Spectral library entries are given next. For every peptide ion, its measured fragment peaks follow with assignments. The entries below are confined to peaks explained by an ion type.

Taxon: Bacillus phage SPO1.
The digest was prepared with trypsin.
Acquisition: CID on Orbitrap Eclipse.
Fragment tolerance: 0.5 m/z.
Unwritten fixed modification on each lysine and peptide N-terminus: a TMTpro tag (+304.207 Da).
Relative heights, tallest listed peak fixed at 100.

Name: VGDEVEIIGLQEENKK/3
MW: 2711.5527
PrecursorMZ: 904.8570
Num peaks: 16
404.03 19 b1
451.20 61 y1
563.77 22 y4++
576.04 37 b3
628.37 13 y5++
705.02 34 b4
777.72 45 y8++
803.98 19 b5
933.30 56 b6
934.28 14 b6 iso1
1046.26 39 b7
1047.30 28 b7 iso1
1069.41 38 y13++
1131.82 100 b15++
1159.27 30 b8
1160.18 21 b8 iso1
Probability correct: 99%

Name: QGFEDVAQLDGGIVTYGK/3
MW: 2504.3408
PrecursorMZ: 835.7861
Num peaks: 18
451.14 22 y1
452.09 4 y1 iso1
490.01 4 b2
508.07 78 y2
509.09 23 y2 iso1
671.16 32 y3
672.16 7 y3 iso1
760.99 21 b12++
772.17 28 y4
773.12 12 y4 iso1
817.93 86 b13++
867.79 63 b14++
871.22 23 y5
908.78 10 b15-H2O++
918.22 55 b15++
952.31 14 a6
990.51 100 b16-H2O++
1051.21 9 b7
Probability correct: 99%

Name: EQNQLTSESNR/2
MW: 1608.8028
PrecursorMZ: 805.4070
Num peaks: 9
375.99 32 y3
434.20 99 b1
591.98 19 y5
796.22 43 p-H2O++
917.16 72 b5 or y8-NH3
934.16 37 y8
1018.37 33 b6
1105.24 38 b7
1176.11 100 y10
Probability correct: 95%

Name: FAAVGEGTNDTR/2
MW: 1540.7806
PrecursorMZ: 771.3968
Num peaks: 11
276.03 67 y2
452.13 77 b1
606.19 18 y5
663.17 28 y6
693.16 40 b4
750.28 63 b5
762.73 55 p-H2O++
792.26 93 y7
948.25 18 y9
1090.25 92 y11
1266.38 100 b10
Probability correct: 99%